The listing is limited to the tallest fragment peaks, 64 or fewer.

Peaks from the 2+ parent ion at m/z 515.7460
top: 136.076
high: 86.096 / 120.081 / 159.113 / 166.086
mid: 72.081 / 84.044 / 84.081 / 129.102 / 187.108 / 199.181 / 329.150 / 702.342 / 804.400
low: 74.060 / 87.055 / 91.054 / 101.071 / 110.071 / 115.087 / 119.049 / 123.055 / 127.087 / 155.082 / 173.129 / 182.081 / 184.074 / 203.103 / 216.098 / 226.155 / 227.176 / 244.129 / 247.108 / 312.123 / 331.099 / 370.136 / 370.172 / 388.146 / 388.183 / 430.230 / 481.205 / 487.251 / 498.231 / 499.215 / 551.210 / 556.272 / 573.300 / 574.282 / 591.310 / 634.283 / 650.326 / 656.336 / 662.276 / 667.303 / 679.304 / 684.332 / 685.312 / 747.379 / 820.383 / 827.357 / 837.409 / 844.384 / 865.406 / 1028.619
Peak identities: immonium Y (136.076); y1 (166.086); immonium F (120.081); a2 (159.113); y2 (329.150); immonium K-NH3 (84.081); b7 (702.342); immonium V (72.081); b2 (187.108); immonium Q-NH3 (84.044); y7 (844.384); immonium Q (101.071); b7-H2O (684.332); b7-NH3 (685.312); internal DGSQ (388.146); b4 (430.230); b6 (574.282); a8 (837.409); b6-H2O (556.272); internal KDGS (388.183); b8 (865.406); internal SQ (216.098); b5 (487.251); b5^2 (244.129); y7-NH3 (827.357)
Likeliest peptide: SVKDGSQYF (firm)
Mods: none
Formula: C46H67N11O16
Precursor mass error: +0.7 ppm
Intensity explained: 62%
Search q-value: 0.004
Taxon: Homo sapiens
Measured neutral mass: 1029.477 Da
Residues the ladder does not order: S1-V2, K3-D4

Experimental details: Organisms in this study: Homo sapiens and Human immunodeficiency virus 1. The sample: strain: CD4.221-C*12:02; material: B lymphoblastoid cells; treatment: HIV-1 NL4-3 PolV472A infection; genotype: virus Pol V472A mutant; time: 3 days post infection; extract: HLA class I peptides (W6/32 immunoprecipitation); fraction: even fraction pool. Measurement was carried out with no protease digestion. The instrument was Q Exactive HF.